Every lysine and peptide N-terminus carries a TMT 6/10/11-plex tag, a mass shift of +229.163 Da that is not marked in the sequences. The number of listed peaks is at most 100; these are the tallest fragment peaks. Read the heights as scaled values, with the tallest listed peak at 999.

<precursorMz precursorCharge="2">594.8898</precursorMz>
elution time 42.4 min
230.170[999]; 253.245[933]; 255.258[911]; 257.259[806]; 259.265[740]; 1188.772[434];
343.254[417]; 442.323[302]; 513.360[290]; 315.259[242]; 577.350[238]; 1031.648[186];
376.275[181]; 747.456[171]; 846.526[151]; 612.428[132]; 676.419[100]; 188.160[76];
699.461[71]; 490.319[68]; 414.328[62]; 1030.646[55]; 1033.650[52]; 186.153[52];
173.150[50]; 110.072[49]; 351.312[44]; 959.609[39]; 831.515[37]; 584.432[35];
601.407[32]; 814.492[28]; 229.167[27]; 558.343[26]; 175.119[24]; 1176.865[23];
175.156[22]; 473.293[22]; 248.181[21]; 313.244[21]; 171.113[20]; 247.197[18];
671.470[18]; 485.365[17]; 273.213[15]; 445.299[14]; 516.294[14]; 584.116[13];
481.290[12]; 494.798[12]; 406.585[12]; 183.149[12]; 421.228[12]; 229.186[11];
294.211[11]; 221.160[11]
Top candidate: LVAVSNK (secure, 99%)
Formula: C48[13C]8H99N11[15N]2O14 | Share of listed intensity explained: 47% | Bonds covered: 6 of 6 | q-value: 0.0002
Fragment assignments: y1 (376.275), y2 (490.319), y3 (577.350), y4 (676.419), y5 (747.456), y6 (846.526), b1 (343.254), b2 (442.323), b3 (513.360), b4 (612.428), b5 (699.461), y2-NH3 (473.293), a1 (315.259), a2 (414.328), a3 (485.365), a4 (584.432), a5 (671.470), precursor (1188.772), cleaved tag (230.170)

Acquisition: The sample analysed here came from Lathyrus oleraceus subsp. oleraceus. Conditions of this sample: material: seed protein isolate. Peptides were generated by digestion with trypsin. What were the spectra measured on? Q Exactive.